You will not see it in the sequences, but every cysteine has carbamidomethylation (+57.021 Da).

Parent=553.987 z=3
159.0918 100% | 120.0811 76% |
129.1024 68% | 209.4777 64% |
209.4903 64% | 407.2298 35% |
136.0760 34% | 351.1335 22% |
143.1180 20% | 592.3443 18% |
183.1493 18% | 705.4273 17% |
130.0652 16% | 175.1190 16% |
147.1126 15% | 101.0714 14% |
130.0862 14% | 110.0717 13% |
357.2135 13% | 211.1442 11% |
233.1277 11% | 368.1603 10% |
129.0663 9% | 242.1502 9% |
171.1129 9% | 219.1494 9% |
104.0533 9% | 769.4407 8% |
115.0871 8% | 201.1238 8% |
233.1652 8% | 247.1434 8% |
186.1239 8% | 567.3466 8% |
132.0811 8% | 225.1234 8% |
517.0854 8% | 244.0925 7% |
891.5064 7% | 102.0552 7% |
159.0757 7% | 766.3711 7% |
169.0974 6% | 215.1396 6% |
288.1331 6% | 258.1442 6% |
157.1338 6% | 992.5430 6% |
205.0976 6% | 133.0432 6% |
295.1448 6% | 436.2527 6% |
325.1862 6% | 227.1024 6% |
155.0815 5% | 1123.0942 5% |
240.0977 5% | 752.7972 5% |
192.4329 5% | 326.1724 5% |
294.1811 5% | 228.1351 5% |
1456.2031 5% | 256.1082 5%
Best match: KDIPITTWLGKPYK (firm, 99%)
Chemical formula: C80H126N18O20; Explained intensity: 38%; Bond coverage: 8 of 13; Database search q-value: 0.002; Observed mass: 1658.939 Da; Order taken from the database: K1-I3, P4-I5, G10-K11, P12-Y13
Ions assigned: 147.1126 -> y1, 407.2298 -> y3, 592.3443 -> y5, 705.4273 -> y6, 891.5064 -> y7, 992.5430 -> y8, 357.2135 -> b3, 567.3466 -> b5, 769.4407 -> b7, 129.1024 -> y1-H2O, 130.0862 -> y1-NH3, 227.1024 -> b2-NH3, 436.2527 -> b4-H2O, 326.1724 -> internal DIP, 136.0760 -> imm(Y), 159.0918 -> imm(W)

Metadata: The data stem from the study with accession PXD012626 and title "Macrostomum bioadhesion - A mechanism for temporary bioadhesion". Sampled organism(s): Macrostomum lignano. The sample: strain: DV1. Enzyme: trypsin. The measurements used Q Exactive as the mass spectrometer and HCD for fragmentation.